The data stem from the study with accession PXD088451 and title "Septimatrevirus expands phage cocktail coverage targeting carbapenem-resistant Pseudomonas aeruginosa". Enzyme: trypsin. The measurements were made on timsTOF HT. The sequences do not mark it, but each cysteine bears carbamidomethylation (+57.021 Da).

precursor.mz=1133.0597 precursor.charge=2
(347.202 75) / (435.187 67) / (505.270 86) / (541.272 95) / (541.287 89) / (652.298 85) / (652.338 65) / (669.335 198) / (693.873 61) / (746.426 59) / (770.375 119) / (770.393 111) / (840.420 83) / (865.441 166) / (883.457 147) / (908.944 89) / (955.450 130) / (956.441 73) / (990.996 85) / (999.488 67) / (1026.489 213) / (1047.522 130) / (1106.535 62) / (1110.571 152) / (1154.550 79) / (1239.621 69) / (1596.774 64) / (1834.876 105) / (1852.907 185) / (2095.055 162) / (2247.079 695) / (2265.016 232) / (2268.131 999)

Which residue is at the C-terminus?
Arginine, R.

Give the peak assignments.
347.202 y3, 505.270 y5, 652.338 y6, 840.420 y8, 955.450 y9, 1026.489 y10, 1154.550 y11, 1596.774 y15, 1852.907 y17, 990.996 y18(2+), 1047.522 y19(2+), 541.272 b5, 669.335 b6, 770.375 b7, 883.457 b8, 1239.621 b11, 1834.876 y17-18, 652.298 b6-17, 865.441 b8-18

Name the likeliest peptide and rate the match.
1. GNLQQQTLDLQADSTFASTAR, probability 0.99

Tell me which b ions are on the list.
b5, b6, b7, b8 and b11.